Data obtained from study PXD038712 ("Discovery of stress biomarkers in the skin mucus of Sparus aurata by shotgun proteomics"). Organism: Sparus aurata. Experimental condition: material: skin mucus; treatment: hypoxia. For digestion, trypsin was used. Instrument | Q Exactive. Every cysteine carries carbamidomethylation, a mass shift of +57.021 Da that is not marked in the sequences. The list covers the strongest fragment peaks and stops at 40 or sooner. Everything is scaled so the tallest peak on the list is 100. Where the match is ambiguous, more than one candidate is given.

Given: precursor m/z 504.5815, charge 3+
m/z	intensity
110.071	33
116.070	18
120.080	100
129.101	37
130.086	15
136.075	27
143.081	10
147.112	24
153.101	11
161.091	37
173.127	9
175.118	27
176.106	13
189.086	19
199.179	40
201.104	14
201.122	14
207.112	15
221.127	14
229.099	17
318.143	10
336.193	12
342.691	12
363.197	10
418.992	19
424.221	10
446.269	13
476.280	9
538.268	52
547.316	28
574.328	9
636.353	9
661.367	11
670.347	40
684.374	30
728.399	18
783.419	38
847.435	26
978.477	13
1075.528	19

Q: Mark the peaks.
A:
110.071	imm. H
120.080	imm. F
136.075	imm. Y
161.091	a2
175.118	y1
189.086	b2
201.104	int PM-CO
229.099	int PM
318.143	b3-H2O
342.691	y6²⁺
363.197	y3
424.221	y7²⁺
476.280	y4
538.268	y9²⁺
547.316	y5
684.374	y6
847.435	y7
978.477	y8
1075.528	y9

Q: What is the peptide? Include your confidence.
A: TSFTPMYHAITSR
Probability correct: 99%
Alternative assignments: n/a

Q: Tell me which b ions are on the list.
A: b2.

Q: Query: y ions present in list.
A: y1, y3, y4, y5, y6, y7, y8 and y9.

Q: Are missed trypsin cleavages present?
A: The peptide contains none.